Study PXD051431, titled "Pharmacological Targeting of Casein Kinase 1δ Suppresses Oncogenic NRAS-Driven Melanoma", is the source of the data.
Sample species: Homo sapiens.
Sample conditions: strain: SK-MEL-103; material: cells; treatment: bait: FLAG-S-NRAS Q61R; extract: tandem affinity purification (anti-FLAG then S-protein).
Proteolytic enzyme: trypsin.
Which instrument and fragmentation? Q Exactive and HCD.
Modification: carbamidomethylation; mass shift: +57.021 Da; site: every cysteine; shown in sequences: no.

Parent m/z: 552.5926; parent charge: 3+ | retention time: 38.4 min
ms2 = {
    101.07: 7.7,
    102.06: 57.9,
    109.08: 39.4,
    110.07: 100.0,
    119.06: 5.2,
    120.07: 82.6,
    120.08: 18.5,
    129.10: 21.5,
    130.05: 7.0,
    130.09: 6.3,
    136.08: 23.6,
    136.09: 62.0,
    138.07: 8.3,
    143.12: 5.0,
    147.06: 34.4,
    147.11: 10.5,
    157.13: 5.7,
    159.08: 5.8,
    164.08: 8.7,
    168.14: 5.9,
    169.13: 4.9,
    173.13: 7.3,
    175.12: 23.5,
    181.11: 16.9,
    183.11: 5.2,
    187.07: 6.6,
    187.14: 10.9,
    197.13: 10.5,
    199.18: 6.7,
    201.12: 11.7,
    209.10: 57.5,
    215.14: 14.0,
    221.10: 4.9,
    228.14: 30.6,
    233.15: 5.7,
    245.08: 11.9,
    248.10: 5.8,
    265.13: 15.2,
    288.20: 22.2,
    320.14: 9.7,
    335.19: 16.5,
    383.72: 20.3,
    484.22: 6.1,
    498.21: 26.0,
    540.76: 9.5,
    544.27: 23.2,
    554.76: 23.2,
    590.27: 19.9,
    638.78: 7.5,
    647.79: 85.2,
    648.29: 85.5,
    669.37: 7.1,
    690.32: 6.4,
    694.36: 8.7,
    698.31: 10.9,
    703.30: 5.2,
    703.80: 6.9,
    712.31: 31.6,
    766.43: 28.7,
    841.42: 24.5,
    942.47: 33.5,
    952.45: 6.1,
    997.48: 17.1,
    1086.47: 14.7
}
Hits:
#1 HAEQERDELADEIT - confident, 99%
Mods: none; Formula: C67H106N20O29; Mass error: +7.5 ppm; Backbone bonds with an ion: 7 of 13; Protein: Myosin-10 (MYH10, P35580); Protein positions: 1705-1718; Measured neutral mass: 1654.756 Da
Labelled peaks:
imm(H): 110.07
b11²⁺ isotope: 648.29
b11²⁺: 647.79
y1: 120.07
y1-H2O: 102.06
b2: 209.10
b12²⁺: 712.31
b8²⁺: 498.21
b9²⁺: 554.76
b10²⁺: 590.27
a2: 181.11
y2-H2O: 215.14
internal-DE: 245.08
b3-H2O: 320.14
imm(Q): 101.07
b11-H2O²⁺: 638.78
b12-NH3²⁺: 703.80
internal-AD: 187.07
internal-AD-CO: 159.08
y2: 233.15
b12-H2O²⁺: 703.30